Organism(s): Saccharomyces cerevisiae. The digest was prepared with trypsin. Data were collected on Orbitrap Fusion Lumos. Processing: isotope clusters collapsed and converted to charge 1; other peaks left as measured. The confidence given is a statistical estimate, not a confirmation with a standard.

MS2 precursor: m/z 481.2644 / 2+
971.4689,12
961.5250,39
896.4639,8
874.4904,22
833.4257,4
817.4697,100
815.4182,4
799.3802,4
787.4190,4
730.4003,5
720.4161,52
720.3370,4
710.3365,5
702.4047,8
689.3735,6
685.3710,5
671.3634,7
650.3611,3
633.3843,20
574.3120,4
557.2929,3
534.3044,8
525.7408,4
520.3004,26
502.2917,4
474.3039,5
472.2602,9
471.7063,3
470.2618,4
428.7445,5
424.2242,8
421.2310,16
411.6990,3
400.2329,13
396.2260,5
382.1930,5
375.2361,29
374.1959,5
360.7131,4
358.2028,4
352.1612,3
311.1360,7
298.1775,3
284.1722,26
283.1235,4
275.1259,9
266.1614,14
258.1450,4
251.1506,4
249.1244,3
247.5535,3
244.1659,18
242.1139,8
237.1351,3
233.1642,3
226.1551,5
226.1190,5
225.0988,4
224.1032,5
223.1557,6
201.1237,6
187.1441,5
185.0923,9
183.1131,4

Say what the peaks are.
183.11: int SI-H2O
185.09: int PS
201.12: int SI
224.10: b3-H2O
237.14: int VH
242.11: b3
266.16: y2-H2O
275.13: int HH
284.17: y2
298.18: int PSI
311.14: b4-H2O
360.71: y6^2
374.20: int VHH
400.23: y7-H2O^2
421.23: y3
424.22: b5-H2O
428.74: y8-H2O^2
472.26: prec-H2O^2
502.29: y4-H2O
520.30: y4
534.30: int PSIVH
633.38: y5
671.36: int PSIVHH
702.40: y6-H2O
720.42: y6
787.42: a8
815.42: b8
817.47: y7
874.49: y8
961.53: prec

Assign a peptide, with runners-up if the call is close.
SGPSIVHHK (very high, 99%)